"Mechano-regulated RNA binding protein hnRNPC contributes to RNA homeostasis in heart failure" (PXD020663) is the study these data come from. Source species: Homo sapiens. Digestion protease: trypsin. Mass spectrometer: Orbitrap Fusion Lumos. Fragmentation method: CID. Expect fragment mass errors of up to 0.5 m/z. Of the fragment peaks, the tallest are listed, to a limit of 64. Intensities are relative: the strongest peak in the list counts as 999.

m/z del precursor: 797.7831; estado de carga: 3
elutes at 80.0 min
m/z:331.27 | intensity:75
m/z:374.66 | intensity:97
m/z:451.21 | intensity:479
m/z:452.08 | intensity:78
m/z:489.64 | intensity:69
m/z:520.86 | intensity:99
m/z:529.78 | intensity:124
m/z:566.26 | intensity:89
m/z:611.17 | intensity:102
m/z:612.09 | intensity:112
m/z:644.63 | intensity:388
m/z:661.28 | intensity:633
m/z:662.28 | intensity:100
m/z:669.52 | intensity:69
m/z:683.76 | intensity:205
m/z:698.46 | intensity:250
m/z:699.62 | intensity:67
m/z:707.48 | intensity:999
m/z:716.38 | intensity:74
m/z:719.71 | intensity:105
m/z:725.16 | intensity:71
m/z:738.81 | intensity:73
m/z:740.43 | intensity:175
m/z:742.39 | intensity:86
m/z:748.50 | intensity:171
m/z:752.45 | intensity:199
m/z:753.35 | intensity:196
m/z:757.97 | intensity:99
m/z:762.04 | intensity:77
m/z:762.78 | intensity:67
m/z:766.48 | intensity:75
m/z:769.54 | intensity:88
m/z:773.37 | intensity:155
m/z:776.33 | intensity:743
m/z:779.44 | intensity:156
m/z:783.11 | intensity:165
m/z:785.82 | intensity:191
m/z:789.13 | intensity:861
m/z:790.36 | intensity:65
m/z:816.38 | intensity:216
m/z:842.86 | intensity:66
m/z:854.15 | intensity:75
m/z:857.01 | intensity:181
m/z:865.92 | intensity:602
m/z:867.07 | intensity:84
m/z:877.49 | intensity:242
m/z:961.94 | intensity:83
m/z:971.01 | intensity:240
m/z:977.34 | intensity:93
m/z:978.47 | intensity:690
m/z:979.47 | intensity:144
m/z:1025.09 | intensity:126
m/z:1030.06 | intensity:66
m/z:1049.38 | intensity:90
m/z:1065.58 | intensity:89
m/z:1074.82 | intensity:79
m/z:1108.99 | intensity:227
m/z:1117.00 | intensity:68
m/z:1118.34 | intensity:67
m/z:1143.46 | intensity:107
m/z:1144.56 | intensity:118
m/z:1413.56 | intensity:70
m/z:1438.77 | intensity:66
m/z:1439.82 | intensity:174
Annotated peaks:
- y1+, 451.21
- y3+, 661.28
- y3++, 331.27
- y4+, 748.50
- y4++, 374.66
- y7+, 977.34
- y11+, 1413.56
- y11++, 707.48
- y12++, 757.97
- b5+, 877.49
- b6+, 978.47
- b14++, 865.92
- b16++, 971.01
- y11-H2O++, 698.46
- b14-H2O++, 857.01
- b16-H2O++, 961.94
- y1+ iso1, 452.08
- y3+ iso1, 662.28
- b6+ iso1, 979.47
Peptide call: (tmtpro)-ATLTWTPPLEDGGSPIK(tmtpro)
Estimated confidence: 0.90
Calculated mass: 2390.3343 Da
Precursor error: -2.8 ppm
Matched intensity: 44%